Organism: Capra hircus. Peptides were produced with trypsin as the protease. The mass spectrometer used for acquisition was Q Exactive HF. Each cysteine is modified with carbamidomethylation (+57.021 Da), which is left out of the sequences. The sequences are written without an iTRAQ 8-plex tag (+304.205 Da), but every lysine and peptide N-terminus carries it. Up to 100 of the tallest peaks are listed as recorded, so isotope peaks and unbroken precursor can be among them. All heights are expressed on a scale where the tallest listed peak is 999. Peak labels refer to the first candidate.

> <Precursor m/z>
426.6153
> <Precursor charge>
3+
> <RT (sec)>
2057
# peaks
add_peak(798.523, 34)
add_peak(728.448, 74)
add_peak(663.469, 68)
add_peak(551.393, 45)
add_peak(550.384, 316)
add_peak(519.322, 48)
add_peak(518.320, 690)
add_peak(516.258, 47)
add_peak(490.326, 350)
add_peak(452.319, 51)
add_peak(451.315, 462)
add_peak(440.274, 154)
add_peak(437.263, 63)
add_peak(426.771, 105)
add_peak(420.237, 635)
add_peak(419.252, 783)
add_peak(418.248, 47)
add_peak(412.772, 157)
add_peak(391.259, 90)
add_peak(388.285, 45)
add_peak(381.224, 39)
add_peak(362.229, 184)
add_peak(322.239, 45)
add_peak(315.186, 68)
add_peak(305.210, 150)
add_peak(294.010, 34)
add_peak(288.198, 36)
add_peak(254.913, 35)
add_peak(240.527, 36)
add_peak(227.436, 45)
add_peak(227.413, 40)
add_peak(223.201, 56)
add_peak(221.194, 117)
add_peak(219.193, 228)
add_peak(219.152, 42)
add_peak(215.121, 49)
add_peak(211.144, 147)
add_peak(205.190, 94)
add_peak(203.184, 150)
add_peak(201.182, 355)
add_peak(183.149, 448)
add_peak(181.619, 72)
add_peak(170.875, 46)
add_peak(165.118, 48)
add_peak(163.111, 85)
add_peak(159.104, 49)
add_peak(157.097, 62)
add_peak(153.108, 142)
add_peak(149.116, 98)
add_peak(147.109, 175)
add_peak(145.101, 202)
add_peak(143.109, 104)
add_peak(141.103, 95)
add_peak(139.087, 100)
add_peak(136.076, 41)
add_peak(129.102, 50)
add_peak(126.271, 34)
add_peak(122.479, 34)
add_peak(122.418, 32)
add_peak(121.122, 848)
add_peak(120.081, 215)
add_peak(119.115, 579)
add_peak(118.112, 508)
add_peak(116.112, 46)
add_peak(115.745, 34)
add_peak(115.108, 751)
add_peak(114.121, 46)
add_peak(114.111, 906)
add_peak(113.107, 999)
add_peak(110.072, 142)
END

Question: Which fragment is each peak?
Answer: 451.32 [y1 +K], 550.38 [y2 +V], 663.47 [y3 +L], 362.23 [b1 +G], 419.25 [b2 +G], 518.32 [b3 +V], 728.45 [b5 +PL], 391.26 [a2], 490.33 [a3], 305.21 [intact tag], 113.11 [reporter ion], 114.11 [reporter ion], 114.12 [reporter ion], 115.11 [reporter ion], 116.11 [reporter ion], 118.11 [reporter ion], 119.12 [reporter ion], 121.12 [reporter ion], 452.32 [y1 iso1], 519.32 [b3 iso1], 551.39 [y2 iso1]

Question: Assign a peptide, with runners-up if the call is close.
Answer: GGVPLVK (near certain)